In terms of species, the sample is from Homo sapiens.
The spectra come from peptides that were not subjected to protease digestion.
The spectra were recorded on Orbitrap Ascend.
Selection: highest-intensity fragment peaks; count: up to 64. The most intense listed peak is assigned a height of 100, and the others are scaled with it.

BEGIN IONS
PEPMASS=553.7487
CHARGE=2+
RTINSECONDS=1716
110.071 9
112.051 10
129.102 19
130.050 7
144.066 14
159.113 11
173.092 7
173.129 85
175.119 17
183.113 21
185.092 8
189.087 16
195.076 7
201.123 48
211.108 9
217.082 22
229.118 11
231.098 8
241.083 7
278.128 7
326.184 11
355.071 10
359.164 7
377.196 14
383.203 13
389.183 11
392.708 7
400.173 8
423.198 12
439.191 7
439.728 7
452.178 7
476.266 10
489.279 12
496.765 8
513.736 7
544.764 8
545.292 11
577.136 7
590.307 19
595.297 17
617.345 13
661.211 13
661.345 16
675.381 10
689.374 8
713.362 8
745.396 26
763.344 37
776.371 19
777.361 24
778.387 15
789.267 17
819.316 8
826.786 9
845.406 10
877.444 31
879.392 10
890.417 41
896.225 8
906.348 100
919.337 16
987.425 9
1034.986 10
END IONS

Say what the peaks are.
890.417 is y8, 217.082 is b2, 590.307 is y5, 776.371 is y7, 175.119 is y1, 189.087 is a2, 661.345 is y6, 377.196 is y3, 476.266 is y4, 278.128 is y2

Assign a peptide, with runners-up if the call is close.
DTNDANVVCR (confidence 0.99)

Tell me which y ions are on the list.
y1, y2, y3, y4, y5, y6, y7 and y8.

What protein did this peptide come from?
Scavenger receptor cysteine-rich domain-containing protein DMBT1 (DMBT1, Q9UGM3), residues 132 to 141.

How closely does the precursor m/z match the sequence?
The expected m/z is 553.7484, making the error +0.6 ppm.

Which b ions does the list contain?
b2.